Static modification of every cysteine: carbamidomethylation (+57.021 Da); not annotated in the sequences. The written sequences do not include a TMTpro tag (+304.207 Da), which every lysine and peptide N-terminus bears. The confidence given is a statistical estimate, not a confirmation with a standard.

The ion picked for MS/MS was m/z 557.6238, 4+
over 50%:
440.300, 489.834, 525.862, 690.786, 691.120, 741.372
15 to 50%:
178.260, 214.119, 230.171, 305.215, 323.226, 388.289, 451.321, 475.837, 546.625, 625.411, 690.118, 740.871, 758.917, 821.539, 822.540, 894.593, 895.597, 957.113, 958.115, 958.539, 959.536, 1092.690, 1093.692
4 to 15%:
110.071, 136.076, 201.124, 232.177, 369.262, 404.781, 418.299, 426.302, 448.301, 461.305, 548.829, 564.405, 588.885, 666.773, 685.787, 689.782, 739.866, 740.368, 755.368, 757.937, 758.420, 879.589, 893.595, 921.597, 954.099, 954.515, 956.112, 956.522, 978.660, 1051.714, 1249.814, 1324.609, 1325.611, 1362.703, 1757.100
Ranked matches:
#1 KAAVPTPAKK: 99%
Modifications: only the fixed ones; Chemical formula: C78[13C]28H183N17[15N]8O24; Monoisotopic mass: 2226.4570 Da; Precursor error: +4.1 ppm; Species: Mus musculus; Neutral mass: 2226.466 Da; Order taken from the database: P5-T6, P7-K9
Marked peaks:
m/z 451.321: y1
m/z 1051.714: y4
m/z 1249.814: y6
m/z 625.411: y6++
m/z 369.262: b1++
m/z 404.781: b2++
m/z 879.589: b3
m/z 440.300: b3++
m/z 978.660: b4
m/z 489.834: b4++
m/z 588.885: b6++
m/z 305.215: cleaved tag

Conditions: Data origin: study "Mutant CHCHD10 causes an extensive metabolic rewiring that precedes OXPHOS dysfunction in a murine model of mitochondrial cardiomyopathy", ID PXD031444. Derived from Mus musculus. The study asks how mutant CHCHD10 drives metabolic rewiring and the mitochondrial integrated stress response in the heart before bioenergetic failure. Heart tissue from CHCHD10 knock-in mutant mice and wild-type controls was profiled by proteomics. Conditions of this sample: material: heart. The digestion used trypsin. Instrument: Orbitrap Fusion Lumos, HCD.